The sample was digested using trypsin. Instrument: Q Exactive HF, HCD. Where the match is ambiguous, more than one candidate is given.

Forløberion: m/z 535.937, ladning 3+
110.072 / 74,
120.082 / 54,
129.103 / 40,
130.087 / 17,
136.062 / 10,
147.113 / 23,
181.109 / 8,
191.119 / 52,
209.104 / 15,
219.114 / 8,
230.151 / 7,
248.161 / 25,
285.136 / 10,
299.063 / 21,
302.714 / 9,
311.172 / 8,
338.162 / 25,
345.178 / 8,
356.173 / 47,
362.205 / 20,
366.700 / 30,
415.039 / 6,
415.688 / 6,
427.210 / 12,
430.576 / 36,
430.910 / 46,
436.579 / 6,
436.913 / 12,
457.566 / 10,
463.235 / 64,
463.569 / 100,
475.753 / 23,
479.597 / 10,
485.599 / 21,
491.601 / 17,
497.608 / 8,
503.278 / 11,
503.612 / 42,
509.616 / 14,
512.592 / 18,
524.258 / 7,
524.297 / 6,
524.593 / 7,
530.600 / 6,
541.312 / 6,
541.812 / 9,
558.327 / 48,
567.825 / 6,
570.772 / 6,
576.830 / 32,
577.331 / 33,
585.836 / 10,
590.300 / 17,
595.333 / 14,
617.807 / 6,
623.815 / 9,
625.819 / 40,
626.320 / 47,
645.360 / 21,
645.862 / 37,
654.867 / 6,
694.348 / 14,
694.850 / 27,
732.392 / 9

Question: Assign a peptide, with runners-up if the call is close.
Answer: AFHAALRNS[Phospho]PVNTK
Reliability: 99%

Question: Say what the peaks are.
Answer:
m/z 463.569: y12+++ 13C
m/z 110.072: H immonium
m/z 463.235: y12+++
m/z 120.082: F immonium
m/z 191.119: a2
m/z 558.327: y5
m/z 356.173: b3
m/z 626.320: y11++ 13C
m/z 129.103: y1-H2O
m/z 625.819: y11++
m/z 577.331: y11-H3PO4++ 13C
m/z 576.830: y11-H3PO4++
m/z 338.162: b3-H2O
m/z 248.161: y2
m/z 475.753: b9-H3PO4++
m/z 147.113: y1
m/z 645.360: y12-H3PO4++
m/z 362.205: y3
m/z 130.087: y1-NH3
m/z 590.300: y10++
m/z 209.104: int(HA)
m/z 694.348: y12++
m/z 427.210: b4
m/z 503.278: p-H3PO4+++
m/z 285.136: int(FH)
m/z 311.172: int(PVN)
m/z 219.114: b2
m/z 181.109: int(HA-CO)
m/z 345.178: y3-NH3
m/z 230.151: y2-H2O
m/z 541.312: y10-H3PO4++